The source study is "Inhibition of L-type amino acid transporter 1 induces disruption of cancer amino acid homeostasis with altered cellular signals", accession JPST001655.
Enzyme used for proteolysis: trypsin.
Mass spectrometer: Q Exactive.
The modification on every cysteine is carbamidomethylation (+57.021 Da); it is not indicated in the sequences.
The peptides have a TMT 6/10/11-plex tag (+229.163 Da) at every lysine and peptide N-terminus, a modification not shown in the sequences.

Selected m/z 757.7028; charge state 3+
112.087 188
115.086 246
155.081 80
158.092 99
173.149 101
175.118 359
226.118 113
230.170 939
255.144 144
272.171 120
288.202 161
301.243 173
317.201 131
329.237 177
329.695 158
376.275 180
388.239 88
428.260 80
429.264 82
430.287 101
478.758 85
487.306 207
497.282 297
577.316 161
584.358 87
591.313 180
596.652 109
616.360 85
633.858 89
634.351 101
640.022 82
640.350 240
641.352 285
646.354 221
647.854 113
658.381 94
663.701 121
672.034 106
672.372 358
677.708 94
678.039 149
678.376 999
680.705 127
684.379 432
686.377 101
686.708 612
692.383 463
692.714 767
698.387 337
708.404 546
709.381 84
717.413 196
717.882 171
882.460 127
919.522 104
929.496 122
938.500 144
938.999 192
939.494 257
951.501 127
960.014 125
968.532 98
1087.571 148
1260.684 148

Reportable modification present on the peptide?
Affirmative: phosphorylation on T14 and phosphorylation on T18.

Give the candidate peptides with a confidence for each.
- SAGGRPGSGPQLGT[Phospho]GRGT[Phospho]LR (confidence 99%)

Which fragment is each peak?
175.118	y1
288.202	y2
317.201	b1
388.239	b2
658.381	b5
329.695	b5(2+)
478.758	b9(2+)
591.313	b11(2+)
647.854	b12(2+)
158.092	y1-NH3
428.260	y4-H3PO4
584.358	y5-H3PO4
641.352	b5-NH3
882.460	b8-NH3
938.500	b9-H2O
717.882	b14-H3PO4(2+)
112.087	immonium R-NH3
230.170	cleaved tag

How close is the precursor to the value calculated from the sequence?
That is an error of -0.8 ppm, since the calculated m/z is 757.7034.

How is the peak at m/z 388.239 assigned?
m/z 388.239 is identified as b2, representing the first 2 residues (SA), charge 1+.